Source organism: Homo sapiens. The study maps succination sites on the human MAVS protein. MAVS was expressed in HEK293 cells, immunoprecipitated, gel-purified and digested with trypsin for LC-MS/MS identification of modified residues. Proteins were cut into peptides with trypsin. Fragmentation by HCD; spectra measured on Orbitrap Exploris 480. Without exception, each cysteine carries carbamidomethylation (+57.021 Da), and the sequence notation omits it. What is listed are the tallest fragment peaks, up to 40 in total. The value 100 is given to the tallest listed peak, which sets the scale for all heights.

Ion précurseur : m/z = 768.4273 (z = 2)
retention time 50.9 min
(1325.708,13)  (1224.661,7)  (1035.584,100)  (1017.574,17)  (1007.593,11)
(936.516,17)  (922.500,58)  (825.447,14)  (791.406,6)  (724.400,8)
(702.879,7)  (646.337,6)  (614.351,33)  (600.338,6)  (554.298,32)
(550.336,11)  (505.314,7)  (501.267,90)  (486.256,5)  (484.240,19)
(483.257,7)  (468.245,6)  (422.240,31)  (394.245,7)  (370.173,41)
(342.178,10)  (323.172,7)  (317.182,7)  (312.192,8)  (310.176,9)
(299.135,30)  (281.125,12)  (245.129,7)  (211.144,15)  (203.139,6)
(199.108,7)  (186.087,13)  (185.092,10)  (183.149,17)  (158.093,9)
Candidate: LPTSSKPPGAVPSNAL
Conf.: 99%
PTMs: none
Elemental formula: C68H114N18O22
Calculated monoisotopic mass: 1534.8355 Da
Precursor error: +3.0 ppm
Explained intensity: 86%
Organism: Homo sapiens
Observed mass: 1534.840 Da
Order not fixed by the main ion series: L1-P2, P8-A10, P12-S13
Peak labels: 203.139 = y2, 317.182 = y3, 501.267 = y5, 600.338 = y6, 825.447 = y9, 922.500 = y10, 1224.661 = y13, 1325.708 = y14, 211.144 = b2, 312.192 = b3, 486.256 = b5, 614.351 = b6, 936.516 = b10, 1035.584 = b11, 702.879 = b15++, 483.257 = y5-H2O, 484.240 = y5-NH3, 468.245 = b5-H2O, 1017.574 = b11-H2O, 183.149 = a2, 1007.593 = a11, 158.093 = int. NA-CO, 185.092 = int. PS, 186.087 = int. NA, 199.108 = int. PT, 281.125 = int. PSN-H2O, 299.135 = int. PSN, 323.172 = int. PPGA, 370.173 = int. PSNA, 422.240 = int. PPGAV